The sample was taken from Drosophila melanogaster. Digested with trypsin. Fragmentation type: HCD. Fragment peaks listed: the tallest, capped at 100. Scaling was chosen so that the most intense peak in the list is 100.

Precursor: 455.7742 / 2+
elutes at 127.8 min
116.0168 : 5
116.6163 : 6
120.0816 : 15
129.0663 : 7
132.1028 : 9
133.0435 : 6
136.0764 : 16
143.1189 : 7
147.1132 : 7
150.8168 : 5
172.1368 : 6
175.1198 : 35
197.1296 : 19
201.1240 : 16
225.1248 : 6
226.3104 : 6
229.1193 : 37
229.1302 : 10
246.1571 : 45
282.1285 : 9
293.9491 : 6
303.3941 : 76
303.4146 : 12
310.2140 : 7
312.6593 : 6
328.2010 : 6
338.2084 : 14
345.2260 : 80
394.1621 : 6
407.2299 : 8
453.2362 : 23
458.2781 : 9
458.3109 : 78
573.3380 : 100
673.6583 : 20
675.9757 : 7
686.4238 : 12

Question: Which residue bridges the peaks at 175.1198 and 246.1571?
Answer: gap=71.0373; residue=alanine (A); residue mass=71.0371

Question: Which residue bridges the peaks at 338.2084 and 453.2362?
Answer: That is a gap of 115.0278, so it matches aspartate (D) (residue mass 115.0269).

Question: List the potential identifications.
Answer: {"[Gln->pyro-Glu]-QLLDIVAR": "near certain"}

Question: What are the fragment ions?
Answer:
175.12 y1
246.16 y2
345.23 y3
458.31 y4
573.34 y5
686.42 y6
225.12 b2
338.21 b3
453.24 b4
229.13 y2-NH3
328.20 y3-NH3
197.13 a2
310.21 a3
201.12 int LD-CO
229.12 int LD

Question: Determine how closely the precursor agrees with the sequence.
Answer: Taking 455.7715 as the calculated m/z, the error equals +6.0 ppm.

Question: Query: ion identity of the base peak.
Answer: Assignment for m/z 573.3380: y5, i.e. the last 5 residues (DIVAR), charge 1+.

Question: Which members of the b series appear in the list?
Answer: b2, b3 and b4.

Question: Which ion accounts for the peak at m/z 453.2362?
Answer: At m/z 453.2362: b4, corresponding to the first 4 residues (QLLD), charge 1+.